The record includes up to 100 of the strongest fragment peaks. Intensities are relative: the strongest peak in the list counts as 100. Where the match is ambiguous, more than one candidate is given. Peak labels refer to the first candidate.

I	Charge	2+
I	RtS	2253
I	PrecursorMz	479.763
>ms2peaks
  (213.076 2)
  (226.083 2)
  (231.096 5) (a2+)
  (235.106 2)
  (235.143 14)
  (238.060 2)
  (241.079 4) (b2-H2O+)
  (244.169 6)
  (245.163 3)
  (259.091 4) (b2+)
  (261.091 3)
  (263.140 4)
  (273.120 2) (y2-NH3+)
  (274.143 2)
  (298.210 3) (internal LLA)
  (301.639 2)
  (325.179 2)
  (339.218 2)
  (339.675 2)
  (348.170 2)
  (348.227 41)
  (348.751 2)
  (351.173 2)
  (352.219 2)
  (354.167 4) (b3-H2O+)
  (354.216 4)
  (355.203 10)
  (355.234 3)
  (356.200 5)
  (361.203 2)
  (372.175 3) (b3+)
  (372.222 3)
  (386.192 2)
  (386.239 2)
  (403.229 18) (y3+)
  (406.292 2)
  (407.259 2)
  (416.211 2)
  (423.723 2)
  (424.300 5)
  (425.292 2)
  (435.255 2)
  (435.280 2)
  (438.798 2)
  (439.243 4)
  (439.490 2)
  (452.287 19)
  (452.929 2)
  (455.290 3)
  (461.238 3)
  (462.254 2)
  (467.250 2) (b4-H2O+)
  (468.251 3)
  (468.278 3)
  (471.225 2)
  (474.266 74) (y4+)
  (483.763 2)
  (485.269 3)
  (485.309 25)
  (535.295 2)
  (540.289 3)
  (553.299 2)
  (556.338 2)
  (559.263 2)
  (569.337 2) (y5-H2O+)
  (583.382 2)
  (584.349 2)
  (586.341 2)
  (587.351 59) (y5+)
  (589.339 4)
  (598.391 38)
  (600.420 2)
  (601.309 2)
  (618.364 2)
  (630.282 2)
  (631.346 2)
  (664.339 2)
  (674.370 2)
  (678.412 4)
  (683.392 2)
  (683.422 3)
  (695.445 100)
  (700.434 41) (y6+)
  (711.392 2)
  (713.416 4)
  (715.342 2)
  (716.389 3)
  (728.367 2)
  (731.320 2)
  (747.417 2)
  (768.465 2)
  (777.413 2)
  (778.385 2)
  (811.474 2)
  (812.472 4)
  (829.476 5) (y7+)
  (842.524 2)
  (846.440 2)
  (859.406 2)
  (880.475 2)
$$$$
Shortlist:
1) EELLAIDR	confident, 99%
Mods: none; Calculated monoisotopic mass: 957.5131 Da; Share of listed intensity explained: 34%; Backbone bonds with an ion: 5 of 7; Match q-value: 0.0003; Organism: Phocaeicola dorei; Stretches of unproven order: I6-R8

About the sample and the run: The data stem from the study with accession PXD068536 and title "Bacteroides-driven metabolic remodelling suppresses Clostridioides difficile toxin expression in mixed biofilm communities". The biological material was derived from Phocaeicola dorei CL02T00C15. Experimental condition: strain: CL02T00C15; medium: SAB+ broth. The proteins were cleaved with trypsin. Mass spectrometer: timsTOF Pro.